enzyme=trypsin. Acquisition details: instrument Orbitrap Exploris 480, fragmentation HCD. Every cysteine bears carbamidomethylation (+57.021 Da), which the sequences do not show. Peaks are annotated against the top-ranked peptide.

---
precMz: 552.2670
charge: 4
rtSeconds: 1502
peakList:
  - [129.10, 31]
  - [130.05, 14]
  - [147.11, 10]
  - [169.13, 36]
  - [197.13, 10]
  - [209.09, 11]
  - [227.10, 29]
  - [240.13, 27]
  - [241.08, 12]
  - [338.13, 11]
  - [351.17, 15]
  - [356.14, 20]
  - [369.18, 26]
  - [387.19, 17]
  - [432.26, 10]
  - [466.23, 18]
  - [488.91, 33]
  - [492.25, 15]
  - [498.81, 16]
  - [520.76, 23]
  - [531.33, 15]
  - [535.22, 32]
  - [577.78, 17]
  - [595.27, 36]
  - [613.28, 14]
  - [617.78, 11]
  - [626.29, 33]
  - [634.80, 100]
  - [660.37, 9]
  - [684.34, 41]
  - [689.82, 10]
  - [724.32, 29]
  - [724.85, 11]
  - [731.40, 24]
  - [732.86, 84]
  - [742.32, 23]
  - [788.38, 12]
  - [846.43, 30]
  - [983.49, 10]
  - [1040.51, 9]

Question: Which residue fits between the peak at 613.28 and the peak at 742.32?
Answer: A difference of 129.04 is observed; it matches glutamate (E), residue mass 129.04.

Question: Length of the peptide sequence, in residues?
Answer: It has 19 residues.

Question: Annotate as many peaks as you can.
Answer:
147.11 y1 +K
432.26 y3 +ER
531.33 y4 +V
660.37 y5 +E
731.40 y6 +A
846.43 y7 +D
983.49 y8 +H
492.25 y8++
1040.51 y9 +G
520.76 y9++
577.78 y10++ +N
634.80 y11++ +N
684.34 y12++ +V
732.86 y13++ +P
488.91 y13+++
387.19 b3 +EKE
613.28 b5 +PE
742.32 b6 +E
129.10 y1-H2O
626.29 y11-NH3++
788.38 y14-H2O++
240.13 b2-H2O
369.18 b3-H2O
466.23 b4-H2O
595.27 b5-H2O
724.32 b6-H2O
169.13 internal-PV-CO
197.13 internal-PV
209.09 internal-EP-H2O
227.10 internal-EP
338.13 internal-EPE-H2O
356.14 internal-EPE

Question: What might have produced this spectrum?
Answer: EKEPEEPVNNGHDAEVERK [0.99]